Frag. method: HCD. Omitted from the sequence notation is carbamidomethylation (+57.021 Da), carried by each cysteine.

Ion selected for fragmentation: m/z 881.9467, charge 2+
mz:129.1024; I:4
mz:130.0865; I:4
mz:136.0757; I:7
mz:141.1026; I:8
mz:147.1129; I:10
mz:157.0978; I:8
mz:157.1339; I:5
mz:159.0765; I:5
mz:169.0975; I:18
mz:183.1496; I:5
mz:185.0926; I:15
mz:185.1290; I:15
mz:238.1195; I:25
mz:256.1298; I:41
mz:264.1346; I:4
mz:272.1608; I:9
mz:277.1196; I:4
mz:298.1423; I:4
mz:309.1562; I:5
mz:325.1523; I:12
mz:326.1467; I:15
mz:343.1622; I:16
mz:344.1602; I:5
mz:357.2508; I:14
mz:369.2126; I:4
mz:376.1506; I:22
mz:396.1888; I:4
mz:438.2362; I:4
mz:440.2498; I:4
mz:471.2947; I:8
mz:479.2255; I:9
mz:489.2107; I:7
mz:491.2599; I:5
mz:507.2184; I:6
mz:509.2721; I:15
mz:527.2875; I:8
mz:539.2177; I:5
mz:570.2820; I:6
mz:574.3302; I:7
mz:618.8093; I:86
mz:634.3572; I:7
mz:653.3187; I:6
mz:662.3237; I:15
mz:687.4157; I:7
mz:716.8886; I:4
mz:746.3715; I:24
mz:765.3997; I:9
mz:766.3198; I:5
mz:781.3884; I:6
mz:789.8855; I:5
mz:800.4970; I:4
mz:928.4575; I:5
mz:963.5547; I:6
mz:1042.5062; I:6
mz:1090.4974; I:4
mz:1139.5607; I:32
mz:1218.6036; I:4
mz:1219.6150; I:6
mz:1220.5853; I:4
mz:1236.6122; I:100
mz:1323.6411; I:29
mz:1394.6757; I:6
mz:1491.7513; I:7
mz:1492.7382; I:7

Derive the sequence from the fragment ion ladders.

Precursor record: m/z 881.9467 | charge 2+ | neutral mass 1761.879 Da.

y ladder (C-terminus first), start = water + proton (19.018):
y1 147.1129: +128.0951 = K
y3 357.2508: +210.1379 = possibly L/I + P
y4 471.2947: +114.0439 = N
y5 634.3572: +163.0625 = Y
y6 765.3997: +131.0425 = M
y7 928.4575: +163.0578 = Y
y8 1042.5062: +114.0487 = N
y9 1139.5607: +97.0545 = P
y10 1236.6122: +97.0515 = P
y11 1323.6411: +87.0289 = S
y12 1394.6757: +71.0346 = A
MH+ exceeds the last y ion by 368.21, corresponding to unidentified residues

b series, read from the N-terminus, beginning at a proton (1.007):
b2 185.1290: +184.1217 = possibly A + L/I
b3 272.1608: +87.0318 = S
b4 369.2126: +97.0518 = P
b5 440.2498: +71.0372 = A
b6 527.2875: +87.0377 = S

Together the steps give (184.1217 Da)SPASPPNYMYN(210.1379 Da)K, with each open stretch written as its mass.

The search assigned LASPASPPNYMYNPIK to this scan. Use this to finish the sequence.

LA weighs 184.121, for the gap of 184.1217.
PI weighs 210.137, for the gap of 210.1379.
Total: 1761.876 Da calculated, 1761.879 Da from the precursor.

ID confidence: very strong
Peak annotations: 129.1024 y1-H2O, 130.0865 y1-NH3, 136.0757 imm Y, 141.1026 internal PA-CO, 147.1129 y1, 157.0978 internal SP-CO, 157.1339 a2, 159.0765 internal AS, 169.0975 internal PA, 185.0926 internal SP, 185.1290 b2, 238.1195 internal ASP-H2O, 256.1298 internal ASP, 272.1608 b3, 309.1562 internal PPN, 343.1622 internal SPAS, 357.2508 y3, 369.2126 b4, 396.1888 internal SPPN, 440.2498 b5, 471.2947 y4, 509.2721 b6-H2O, 527.2875 b6, 570.2820 y9 2+, 618.8093 y10 2+, 634.3572 y5, 653.3187 y11-H2O 2+, 662.3237 y11 2+, 746.3715 y13 2+, 765.3997 y6, 766.3198 internal PPNYMY, 789.8855 y14 2+, 928.4575 y7, 1042.5062 y8, 1139.5607 y9, 1236.6122 y10, 1323.6411 y11, 1394.6757 y12